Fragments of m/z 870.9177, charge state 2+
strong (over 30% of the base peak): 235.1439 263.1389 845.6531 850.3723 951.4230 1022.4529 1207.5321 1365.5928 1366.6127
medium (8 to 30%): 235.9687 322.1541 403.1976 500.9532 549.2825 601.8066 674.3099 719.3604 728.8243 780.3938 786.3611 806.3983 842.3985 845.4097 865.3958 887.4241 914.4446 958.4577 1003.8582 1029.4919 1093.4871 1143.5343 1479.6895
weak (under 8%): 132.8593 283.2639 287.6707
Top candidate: VYISANAATGDEQVM[+15.9949]R (prob. 0.99)
Mods: oxidation on M15
Formula: C72H117N21O27S
Calculated monoisotopic mass: 1739.8148 Da
Intensity explained: 67%
Protein: TGF-beta-activated kinase 1 and MAP3K7-binding protein 2 (TAB2, Q9NYJ8)
Taxon: Homo sapiens
Precursor neutral mass: 1739.821 Da
Marked peaks: 322.1541 (y2) | 549.2825 (y4) | 850.3723 (y7) | 951.4230 (y8) | 1022.4529 (y9) | 1093.4871 (y10) | 1207.5321 (y11) | 1365.5928 (y13) | 263.1389 (b2) | 719.3604 (b7) | 887.4241 (y8-CH4SO) | 958.4577 (y9-CH4SO) | 1029.4919 (y10-CH4SO) | 1143.5343 (y11-CH4SO) | 674.3099 (y13-H2O++) | 235.1439 (a2)

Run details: Taxonomy: Homo sapiens. Experimental condition: strain: U2OS; treatment: hydroxyurea; time: 2 h; extract: His10-SUMO-2 conjugate purification (denaturing). For digestion, trypsin was used. Which fragmentation method? HCD.